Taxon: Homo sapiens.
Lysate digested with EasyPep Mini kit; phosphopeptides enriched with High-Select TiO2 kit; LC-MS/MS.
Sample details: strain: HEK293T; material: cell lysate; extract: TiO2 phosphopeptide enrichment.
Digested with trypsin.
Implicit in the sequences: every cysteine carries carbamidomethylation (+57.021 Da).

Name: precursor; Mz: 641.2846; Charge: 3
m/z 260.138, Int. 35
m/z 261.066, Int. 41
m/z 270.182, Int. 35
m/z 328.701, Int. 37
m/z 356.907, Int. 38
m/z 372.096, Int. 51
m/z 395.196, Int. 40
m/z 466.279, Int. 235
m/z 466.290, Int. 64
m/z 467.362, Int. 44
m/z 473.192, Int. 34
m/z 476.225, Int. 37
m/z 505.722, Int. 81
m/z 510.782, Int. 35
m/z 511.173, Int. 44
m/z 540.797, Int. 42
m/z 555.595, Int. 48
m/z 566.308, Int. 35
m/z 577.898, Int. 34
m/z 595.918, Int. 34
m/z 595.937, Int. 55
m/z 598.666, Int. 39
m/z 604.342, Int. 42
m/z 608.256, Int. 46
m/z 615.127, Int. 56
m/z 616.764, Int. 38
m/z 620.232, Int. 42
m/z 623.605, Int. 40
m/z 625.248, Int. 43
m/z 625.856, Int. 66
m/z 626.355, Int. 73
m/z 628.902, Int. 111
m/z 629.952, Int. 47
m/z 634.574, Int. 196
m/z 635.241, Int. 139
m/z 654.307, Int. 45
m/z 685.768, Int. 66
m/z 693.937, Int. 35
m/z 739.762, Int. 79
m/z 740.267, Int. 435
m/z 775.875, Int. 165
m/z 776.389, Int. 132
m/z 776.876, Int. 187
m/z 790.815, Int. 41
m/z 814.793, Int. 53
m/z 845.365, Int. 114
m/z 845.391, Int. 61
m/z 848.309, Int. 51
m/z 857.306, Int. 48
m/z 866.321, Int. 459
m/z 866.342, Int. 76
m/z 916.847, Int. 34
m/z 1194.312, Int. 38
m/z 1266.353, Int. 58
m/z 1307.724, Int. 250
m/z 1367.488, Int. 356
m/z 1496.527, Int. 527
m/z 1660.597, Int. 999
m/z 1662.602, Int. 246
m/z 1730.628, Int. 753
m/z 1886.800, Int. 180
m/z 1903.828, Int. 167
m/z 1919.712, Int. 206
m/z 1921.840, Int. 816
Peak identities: 1921.840: precursor, 1307.724: y13, 775.875: y14^2, 626.355: y12^2 iso1, 625.856: y12^2, 615.127: b3, 372.096: b2, 540.797: y10^2
Candidates: {"Y[+79.9663]QY[+79.9663]GGLNSGRPVTPPR": "fairly confident"}
Modifications: phosphorylation on Y1 and phosphorylation on Y3
Theoretical neutral mass: 1920.8285 Da
Precursor error: +1.8 ppm
Backbone bonds with an ion: 4 of 15
Protein match: Serine/threonine-protein phosphatase PP1-beta catalytic subunit (PPP1CB, P62140)
Protein positions: 304-319
Precursor neutral mass: 1920.832 Da